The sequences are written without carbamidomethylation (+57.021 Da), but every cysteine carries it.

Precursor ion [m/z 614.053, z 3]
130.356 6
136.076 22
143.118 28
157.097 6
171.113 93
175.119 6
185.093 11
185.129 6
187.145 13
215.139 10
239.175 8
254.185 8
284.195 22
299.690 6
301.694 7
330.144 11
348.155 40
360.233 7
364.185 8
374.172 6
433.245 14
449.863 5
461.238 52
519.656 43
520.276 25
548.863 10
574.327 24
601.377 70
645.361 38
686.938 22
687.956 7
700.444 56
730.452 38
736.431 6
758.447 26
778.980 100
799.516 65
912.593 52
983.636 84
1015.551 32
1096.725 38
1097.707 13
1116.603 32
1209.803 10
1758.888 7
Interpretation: VAIPSYLIALVVGALKGR [99%]
PTMs: none; Formula: C87H150N22O21; Calculated monoisotopic mass: 1839.1346 Da; Cleavages seen: 13 of 17; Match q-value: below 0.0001; Source protein: Leukotriene A(4) hydrolase (NEMVEDRAFT_v1g247046, A7SS27); Precursor neutral mass: 1839.137 Da
Annotated peaks: 778.980 (y15^2); 171.113 (b2); 983.636 (y10); 601.377 (y6); 799.516 (y8); 700.444 (y7); 461.238 (int IPSY); 912.593 (y9); 519.656 (y15^3); 348.155 (int PSY); 1096.725 (y11); 645.361 (int PSYLIA); 730.452 (y14^2); 143.118 (a2); 574.327 (int PSYLI); 686.938 (y13^2); 284.195 (b3); 136.076 (Imm-Y); 330.144 (int PSY-H2O); 185.093 (int PS); 1209.803 (y12); 548.863 (y11^2); 364.185 (int SYL); 360.233 (y3); 175.119 (y1); 157.097 (int VG); 185.129 (int AI)

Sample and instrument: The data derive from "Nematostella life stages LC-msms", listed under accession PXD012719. The sample material stems from Nematostella vectensis. The digestion used trypsin. Fragmentation by HCD; spectra measured on Q Exactive.